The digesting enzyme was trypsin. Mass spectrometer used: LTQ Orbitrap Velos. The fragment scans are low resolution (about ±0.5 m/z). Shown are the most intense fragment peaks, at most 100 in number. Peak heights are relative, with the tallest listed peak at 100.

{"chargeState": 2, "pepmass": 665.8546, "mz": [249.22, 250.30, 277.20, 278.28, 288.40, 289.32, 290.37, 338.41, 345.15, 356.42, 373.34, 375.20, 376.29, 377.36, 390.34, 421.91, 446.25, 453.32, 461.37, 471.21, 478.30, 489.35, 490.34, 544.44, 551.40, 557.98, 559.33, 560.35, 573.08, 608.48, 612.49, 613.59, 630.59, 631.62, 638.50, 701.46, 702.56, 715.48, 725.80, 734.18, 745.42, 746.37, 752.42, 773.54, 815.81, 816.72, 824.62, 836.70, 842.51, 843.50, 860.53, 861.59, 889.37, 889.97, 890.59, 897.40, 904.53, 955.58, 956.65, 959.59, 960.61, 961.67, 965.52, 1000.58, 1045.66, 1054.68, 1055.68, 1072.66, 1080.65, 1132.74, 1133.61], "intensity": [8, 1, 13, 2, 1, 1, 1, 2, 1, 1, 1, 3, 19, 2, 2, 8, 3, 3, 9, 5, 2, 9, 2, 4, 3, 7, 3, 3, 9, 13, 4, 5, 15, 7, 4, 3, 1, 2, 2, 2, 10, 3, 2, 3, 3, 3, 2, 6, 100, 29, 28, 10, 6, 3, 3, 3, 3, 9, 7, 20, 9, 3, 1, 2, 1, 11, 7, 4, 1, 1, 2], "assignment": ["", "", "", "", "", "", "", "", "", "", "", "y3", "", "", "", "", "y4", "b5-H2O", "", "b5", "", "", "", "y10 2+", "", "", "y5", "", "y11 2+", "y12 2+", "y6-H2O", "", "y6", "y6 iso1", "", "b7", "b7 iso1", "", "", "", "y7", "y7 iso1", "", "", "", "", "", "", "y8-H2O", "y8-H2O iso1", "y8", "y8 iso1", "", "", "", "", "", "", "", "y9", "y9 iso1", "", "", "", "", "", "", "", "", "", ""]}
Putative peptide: DAGKVDDALASIR
Match probability: 99%
Other contenders: none
Modifications: none | Cleavages seen: 10 of 12 | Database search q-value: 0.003 | Order taken from the database: S11-R13